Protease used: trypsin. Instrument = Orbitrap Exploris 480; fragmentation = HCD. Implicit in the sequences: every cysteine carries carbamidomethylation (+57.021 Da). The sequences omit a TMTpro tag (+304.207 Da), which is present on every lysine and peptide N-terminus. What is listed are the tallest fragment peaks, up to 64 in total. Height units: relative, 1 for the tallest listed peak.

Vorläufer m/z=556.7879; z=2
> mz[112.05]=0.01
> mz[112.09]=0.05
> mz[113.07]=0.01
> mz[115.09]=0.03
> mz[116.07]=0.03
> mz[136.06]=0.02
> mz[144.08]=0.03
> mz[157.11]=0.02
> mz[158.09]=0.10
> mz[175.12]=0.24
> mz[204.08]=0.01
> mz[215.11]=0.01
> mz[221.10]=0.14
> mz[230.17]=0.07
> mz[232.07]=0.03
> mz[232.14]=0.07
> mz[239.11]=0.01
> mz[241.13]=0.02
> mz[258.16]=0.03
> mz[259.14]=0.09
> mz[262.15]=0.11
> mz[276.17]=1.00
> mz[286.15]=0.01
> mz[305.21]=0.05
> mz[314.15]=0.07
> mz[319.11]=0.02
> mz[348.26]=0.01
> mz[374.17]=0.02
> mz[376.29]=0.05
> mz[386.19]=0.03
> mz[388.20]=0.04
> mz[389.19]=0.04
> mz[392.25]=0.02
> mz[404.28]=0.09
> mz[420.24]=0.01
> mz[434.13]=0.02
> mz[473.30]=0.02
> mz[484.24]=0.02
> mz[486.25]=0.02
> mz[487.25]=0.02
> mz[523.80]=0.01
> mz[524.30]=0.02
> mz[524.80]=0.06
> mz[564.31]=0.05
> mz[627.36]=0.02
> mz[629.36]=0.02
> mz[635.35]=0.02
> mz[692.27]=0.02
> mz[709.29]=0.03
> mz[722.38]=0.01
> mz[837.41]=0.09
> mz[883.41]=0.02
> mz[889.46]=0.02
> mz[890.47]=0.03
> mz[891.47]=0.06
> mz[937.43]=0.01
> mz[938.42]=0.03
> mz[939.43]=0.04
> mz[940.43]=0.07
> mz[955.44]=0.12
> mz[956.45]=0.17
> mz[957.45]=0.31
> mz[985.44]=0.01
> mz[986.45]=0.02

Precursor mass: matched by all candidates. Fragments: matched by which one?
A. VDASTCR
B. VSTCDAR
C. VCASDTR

Answer: C
The number of matched b and y ions is 3 for A, 3 for B and 8 for C.

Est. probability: 99%
Peak labels: Imm-R-NH3 112.09 | y1-H2O 157.11 | y1-NH3 158.09 | y1 175.12 | internal CA-CO 204.08 | internal CA 232.07 | y2-H2O 258.16 | y2-NH3 259.14 | y2 276.17 | tag ion 305.21 | internal CAS 319.11 | y3-NH3 374.17 | a1 376.29 | b1 404.28 | internal CASD 434.13 | b2 564.31 | b3 635.35 | y6-NH3 692.27 | y6 709.29 | b4 722.38 | b5 837.41